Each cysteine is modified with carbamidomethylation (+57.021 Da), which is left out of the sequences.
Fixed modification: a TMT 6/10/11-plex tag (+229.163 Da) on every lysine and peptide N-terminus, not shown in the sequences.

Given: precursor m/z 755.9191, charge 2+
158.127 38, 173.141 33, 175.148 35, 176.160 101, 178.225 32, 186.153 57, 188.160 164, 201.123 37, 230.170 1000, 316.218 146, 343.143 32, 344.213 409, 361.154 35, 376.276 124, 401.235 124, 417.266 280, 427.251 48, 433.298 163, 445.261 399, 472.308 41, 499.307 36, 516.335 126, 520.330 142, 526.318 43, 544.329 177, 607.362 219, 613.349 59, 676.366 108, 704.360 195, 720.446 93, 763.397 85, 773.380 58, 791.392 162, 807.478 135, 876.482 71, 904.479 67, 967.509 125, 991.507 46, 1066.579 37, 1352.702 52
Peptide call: NTVCSLSSGK
Confidence in the match: 99%
Modifications: only the fixed ones | Elemental formula: C57[13C]8H113N15[15N]2O21S | Theoretical neutral mass: 1509.8227 Da | Precursor error: +0.6 ppm | Share of listed intensity explained: 85% | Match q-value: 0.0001 | Protein: Phospholipase A-2-activating protein (PLAA, Q9Y263) | Position in protein: 113-122 | Organism: Homo sapiens | Neutral mass: 1509.824 Da | Residues the ladder does not order: none
Ion assignments: 201.123 -> int TV | 230.170 -> intact tag | 316.218 -> a1 | 343.143 -> int TVC-H2O | 344.213 -> b1 | 361.154 -> int TVC | 376.276 -> y1 | 417.266 -> a2 | 427.251 -> b2-H2O | 433.298 -> y2 | 445.261 -> b2 | 516.335 -> a3 | 520.330 -> y3 | 526.318 -> b3-H2O | 544.329 -> b3 | 607.362 -> y4 | 676.366 -> a4 | 704.360 -> b4 | 720.446 -> y5 | 763.397 -> a5 | 773.380 -> b5-H2O | 791.392 -> b5 | 807.478 -> y6 | 876.482 -> a6 | 904.479 -> b6 | 967.509 -> y7 | 991.507 -> b7 | 1066.579 -> y8

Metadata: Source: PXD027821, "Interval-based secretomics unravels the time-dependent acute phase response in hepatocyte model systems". Biological source: Homo sapiens. Conditions of this sample: material: secretome (cell culture supernatant). Enzyme used for proteolysis: trypsin. Source instrument: Q Exactive.